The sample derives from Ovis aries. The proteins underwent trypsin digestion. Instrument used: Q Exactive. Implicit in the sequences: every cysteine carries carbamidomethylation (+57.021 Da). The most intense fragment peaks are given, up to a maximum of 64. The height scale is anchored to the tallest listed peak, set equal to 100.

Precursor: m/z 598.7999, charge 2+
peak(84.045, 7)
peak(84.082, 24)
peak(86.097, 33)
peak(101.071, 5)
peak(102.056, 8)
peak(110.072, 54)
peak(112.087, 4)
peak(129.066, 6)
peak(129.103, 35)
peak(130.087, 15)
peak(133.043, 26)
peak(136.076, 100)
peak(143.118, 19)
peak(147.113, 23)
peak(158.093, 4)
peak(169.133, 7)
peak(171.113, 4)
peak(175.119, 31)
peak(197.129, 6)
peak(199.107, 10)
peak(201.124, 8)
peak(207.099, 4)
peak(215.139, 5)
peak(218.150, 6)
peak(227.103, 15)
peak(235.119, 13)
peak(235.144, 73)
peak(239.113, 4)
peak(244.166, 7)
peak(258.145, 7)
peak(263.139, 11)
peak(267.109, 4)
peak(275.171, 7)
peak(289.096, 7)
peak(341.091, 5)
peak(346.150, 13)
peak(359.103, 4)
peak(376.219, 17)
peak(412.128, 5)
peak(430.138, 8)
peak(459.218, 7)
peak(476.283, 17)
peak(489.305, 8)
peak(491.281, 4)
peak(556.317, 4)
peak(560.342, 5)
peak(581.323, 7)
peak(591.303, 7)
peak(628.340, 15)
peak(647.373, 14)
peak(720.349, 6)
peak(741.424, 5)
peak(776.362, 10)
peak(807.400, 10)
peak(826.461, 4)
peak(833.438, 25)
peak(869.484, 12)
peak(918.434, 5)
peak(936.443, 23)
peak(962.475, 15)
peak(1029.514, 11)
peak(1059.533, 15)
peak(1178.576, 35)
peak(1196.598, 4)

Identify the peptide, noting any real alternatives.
{"HPELEDSTLR": "99%"}

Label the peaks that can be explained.
84.045 (imm(E-H2O)) | 86.097 (imm(L/I)) | 102.056 (imm(E)) | 110.072 (imm(H)) | 112.087 (imm(R-NH3)) | 158.093 (y1-NH3) | 175.119 (y1) | 235.119 (b2) | 346.150 (b3-H2O) | 476.283 (y4) | 720.349 (y6) | 833.438 (y7) | 962.475 (y8) | 1059.533 (y9) | 1196.598 (prec)
Further peaks fit a co-eluting peptide: YVECSALTQK, charge 2, m/z 599.79; its peaks: 147.113 (y1) | 263.139 (b2) | 275.171 (y2) | 376.219 (y3) | 489.305 (y4) | 560.342 (y5) | 647.373 (y6) | 807.400 (y7) | 936.443 (y8)